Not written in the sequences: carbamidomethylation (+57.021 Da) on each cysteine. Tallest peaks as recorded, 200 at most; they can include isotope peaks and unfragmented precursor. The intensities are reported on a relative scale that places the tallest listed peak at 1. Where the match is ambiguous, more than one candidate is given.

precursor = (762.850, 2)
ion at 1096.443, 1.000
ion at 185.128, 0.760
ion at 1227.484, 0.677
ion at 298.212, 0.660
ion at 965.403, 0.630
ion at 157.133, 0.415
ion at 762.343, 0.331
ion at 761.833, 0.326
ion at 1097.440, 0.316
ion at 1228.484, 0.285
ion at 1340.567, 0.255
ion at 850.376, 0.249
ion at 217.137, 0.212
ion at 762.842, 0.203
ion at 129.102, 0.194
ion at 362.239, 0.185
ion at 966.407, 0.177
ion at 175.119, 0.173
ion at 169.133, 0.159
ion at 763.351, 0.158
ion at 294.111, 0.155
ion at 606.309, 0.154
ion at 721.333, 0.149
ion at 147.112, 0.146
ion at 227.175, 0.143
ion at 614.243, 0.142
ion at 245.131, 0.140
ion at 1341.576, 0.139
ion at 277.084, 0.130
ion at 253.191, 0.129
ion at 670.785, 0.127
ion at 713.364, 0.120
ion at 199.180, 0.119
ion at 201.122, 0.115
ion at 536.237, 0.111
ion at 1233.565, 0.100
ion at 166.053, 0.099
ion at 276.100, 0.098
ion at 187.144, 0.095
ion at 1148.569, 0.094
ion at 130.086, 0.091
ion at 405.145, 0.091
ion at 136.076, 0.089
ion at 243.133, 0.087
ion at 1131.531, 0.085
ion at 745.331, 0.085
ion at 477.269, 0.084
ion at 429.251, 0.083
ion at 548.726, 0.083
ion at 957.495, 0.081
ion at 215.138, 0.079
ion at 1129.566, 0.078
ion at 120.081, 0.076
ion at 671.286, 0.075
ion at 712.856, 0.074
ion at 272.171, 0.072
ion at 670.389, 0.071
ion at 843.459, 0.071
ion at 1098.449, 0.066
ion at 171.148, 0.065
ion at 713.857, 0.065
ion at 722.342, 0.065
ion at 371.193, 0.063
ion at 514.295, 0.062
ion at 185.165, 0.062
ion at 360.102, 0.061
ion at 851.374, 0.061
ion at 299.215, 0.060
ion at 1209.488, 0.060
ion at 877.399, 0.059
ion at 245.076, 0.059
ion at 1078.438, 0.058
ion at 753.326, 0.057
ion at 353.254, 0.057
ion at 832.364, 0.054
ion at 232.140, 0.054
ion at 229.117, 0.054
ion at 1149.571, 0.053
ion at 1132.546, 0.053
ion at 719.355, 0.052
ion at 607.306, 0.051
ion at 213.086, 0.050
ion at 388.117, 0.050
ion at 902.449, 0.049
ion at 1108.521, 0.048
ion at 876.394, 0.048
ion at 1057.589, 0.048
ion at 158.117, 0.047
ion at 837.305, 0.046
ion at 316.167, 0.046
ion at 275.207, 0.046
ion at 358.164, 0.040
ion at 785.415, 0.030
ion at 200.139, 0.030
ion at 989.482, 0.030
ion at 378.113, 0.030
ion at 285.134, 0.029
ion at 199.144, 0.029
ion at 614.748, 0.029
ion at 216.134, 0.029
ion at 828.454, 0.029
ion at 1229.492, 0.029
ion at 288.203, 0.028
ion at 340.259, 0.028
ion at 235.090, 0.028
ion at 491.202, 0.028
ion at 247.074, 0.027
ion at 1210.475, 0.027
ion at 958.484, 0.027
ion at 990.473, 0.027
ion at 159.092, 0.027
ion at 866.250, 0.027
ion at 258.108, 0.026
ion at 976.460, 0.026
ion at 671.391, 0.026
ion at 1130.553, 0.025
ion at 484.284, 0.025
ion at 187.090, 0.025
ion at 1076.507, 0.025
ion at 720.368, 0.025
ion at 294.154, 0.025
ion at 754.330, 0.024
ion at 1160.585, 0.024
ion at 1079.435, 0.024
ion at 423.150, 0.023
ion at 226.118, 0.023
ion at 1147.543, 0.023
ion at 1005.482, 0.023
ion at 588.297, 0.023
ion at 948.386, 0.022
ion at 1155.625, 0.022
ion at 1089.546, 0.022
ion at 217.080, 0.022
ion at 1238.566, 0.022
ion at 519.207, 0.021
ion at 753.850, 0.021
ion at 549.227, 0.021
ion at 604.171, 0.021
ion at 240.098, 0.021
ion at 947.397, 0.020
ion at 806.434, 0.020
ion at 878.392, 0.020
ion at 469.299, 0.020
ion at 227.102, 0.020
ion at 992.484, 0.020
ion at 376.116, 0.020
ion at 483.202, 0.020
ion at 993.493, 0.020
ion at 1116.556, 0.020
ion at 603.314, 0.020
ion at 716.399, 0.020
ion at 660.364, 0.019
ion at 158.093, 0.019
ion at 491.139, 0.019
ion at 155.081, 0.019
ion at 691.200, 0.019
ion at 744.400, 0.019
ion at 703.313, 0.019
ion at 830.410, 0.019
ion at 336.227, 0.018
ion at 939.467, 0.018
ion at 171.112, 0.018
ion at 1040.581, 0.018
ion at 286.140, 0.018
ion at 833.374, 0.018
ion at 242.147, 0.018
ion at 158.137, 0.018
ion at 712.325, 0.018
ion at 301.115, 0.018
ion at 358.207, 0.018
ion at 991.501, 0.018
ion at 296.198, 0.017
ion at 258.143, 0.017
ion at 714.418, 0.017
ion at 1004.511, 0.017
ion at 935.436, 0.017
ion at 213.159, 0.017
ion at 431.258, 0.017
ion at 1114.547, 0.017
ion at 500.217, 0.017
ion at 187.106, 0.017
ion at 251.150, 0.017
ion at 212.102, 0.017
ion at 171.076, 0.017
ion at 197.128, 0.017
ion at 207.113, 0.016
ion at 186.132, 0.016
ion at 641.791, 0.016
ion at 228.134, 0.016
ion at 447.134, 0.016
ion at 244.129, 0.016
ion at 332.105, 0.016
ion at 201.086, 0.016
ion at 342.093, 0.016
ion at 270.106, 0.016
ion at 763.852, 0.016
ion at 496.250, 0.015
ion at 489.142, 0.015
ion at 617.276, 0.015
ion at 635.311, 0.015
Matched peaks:
- 147.112: y1
- 275.207: y2
- 362.239: y3
- 477.269: y4
- 606.309: y5
- 721.333: y6
- 850.376: y7
- 965.403: y8
- 483.202: y8++
- 1096.443: y9
- 548.726: y9++
- 1227.484: y10
- 614.243: y10++
- 1340.567: y11
- 670.785: y11++
- 185.128: b2
- 298.212: b3
- 429.251: b4
- 129.102: y1-H2O
- 130.086: y1-NH3
- 588.297: y5-H2O
- 832.364: y7-H2O
- 947.397: y8-H2O
- 1078.438: y9-H2O
- 157.133: a2
- 753.850: precursor-H2O++
- 199.180: internal-LL-CO
- 216.134: internal-SK
- 217.080: internal-DE-CO
- 217.137: internal-LM-CO
- 227.175: internal-LL
- 245.076: internal-DE
- 245.131: internal-LM
- 247.074: internal-MD
- 332.105: internal-EDS
- 342.093: internal-DED-H2O
- 360.102: internal-DED
- 376.116: internal-MDE
- 378.113: internal-MMD
- 447.134: internal-DEDS
- 489.142: internal-DEDE
- 491.202: internal-LMMD
- 158.137: a2 13C
- 186.132: b2 13C
- 299.215: b3 13C
- 549.227: y9++ 13C
- 614.748: y10++ 13C
- 671.286: y11++ 13C
- 722.342: y6 13C
- 833.374: y7-H2O 13C
- 851.374: y7 13C
- 966.407: y8 13C
- 1079.435: y9-H2O 13C
- 1097.440: y9 13C
- 1098.449: y9 13C2
- 1228.484: y10 13C
- 1229.492: y10 13C2
- 1341.576: y11 13C
Top hit: ALLMMDEDEDSKK (0.90)
Mods: none | Formula: C62H105N15O25S2 | Calculated monoisotopic mass: 1523.6847 Da | Bond coverage: 11 of 12 | Species: Homo sapiens | Residues whose order the peaks leave open: A1-L2

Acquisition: Derived from Homo sapiens. The sample: run type: fraction series; strain: HEK293; material: cells; dose: 250 µg peptide; fraction: 02. Method used for fragmentation: HCD.